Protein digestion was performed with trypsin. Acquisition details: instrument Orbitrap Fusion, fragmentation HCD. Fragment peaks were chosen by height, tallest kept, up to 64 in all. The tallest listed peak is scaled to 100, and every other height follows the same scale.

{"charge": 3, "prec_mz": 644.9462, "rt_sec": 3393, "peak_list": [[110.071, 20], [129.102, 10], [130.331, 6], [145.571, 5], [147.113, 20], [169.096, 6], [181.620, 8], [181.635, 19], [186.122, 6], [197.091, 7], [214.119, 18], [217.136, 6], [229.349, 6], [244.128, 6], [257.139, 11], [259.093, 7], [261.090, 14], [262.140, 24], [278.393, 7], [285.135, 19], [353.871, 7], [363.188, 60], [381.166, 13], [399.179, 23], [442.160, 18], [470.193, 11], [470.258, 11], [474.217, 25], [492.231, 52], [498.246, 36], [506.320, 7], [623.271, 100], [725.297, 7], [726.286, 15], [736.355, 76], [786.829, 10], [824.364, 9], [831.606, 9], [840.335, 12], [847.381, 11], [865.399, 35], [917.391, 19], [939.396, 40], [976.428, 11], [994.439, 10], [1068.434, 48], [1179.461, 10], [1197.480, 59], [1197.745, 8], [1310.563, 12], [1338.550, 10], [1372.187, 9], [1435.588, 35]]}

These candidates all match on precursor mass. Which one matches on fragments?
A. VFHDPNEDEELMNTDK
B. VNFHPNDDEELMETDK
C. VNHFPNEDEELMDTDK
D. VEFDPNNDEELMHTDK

B, i.e. VNFHPNDDEELMETDK. b and y ions that find a matching peak: 4 for A, 18 for B, 8 for C and 4 for D.

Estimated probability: 0.99
Annotated peaks: 110.071 [imm. H], 129.102 [y1-H2O], 147.113 [y1], 186.122 [a2], 197.091 [b2-NH3], 214.119 [b2], 244.128 [y2-H2O], 257.139 [int(FH-CO)], 259.093 [int(EE)], 261.090 [int(ME)], 262.140 [y2], 285.135 [int(FH)], 363.188 [y3], 399.179 [int(NFH)], 442.160 [int(PNDD)], 474.217 [y4-H2O], 492.231 [y4], 498.246 [b4], 623.271 [y5], 736.355 [y6], 786.829 [y13²⁺], 824.364 [b7], 847.381 [y7-H2O], 865.399 [y7], 917.391 [y15²⁺], 939.396 [b8], 976.428 [y8-H2O], 994.439 [y8], 1068.434 [b9], 1179.461 [b10-H2O], 1197.480 [b10], 1310.563 [b11], 1435.588 [y12]